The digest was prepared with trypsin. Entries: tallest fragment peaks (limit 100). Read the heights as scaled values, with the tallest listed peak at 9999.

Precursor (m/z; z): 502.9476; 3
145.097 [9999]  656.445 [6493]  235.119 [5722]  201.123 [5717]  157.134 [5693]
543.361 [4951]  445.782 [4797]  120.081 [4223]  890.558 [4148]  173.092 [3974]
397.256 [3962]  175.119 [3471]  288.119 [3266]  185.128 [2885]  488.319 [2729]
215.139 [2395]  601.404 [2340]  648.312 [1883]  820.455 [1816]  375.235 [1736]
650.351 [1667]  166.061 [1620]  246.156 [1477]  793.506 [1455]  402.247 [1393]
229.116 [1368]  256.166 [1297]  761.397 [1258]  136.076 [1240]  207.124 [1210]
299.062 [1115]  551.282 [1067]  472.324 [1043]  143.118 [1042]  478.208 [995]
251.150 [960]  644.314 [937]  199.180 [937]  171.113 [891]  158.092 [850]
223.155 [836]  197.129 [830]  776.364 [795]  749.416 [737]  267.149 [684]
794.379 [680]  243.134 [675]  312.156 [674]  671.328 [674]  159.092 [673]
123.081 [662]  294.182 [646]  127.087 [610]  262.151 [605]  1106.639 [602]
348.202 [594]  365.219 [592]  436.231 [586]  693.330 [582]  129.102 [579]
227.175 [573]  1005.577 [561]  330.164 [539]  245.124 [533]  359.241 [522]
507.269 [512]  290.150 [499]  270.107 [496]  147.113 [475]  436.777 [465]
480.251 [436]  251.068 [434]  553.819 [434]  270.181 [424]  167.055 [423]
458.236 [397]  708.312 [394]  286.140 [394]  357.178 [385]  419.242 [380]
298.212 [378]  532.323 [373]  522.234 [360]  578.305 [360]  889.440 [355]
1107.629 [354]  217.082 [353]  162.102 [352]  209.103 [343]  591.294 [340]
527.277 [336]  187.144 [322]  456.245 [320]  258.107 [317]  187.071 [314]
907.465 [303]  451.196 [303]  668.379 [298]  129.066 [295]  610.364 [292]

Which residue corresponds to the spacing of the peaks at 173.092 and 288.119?
With a residue mass of 115.027, aspartate (D) matches the gap of 115.027.

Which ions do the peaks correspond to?
y1 = 175.119; y2 = 246.156; y3 = 359.241; y4 = 472.324; y5 = 543.361; y6 = 656.445; y7 = 793.506; y7++ = 397.256; y8 = 890.558; y8++ = 445.782; y9 = 1005.577; y10 = 1106.639; y10++ = 553.819; y11++ = 610.364; b2 = 173.092; b3 = 288.119; y1-NH3 = 158.092; b3-H2O = 270.107; a2 = 145.097; LAL internal = 298.212; DIT-H2O internal = 312.156; DIT internal = 330.164; PHL internal = 348.202; PHLA internal = 419.242; TDPH internal = 451.196; PHLAL internal = 532.323

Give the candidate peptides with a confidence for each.
TADITDPHLALIAR
Reliability: very high
Probable co-eluting peptide: AIAVVADAFK, 2+, precursor 502.79. Ions: y1 = 147.113; b2 = 185.128; b3 = 256.166; y2 = 294.182; y3 = 365.219; y5 = 551.282; y6 = 650.351; y7 = 749.416; y8 = 820.455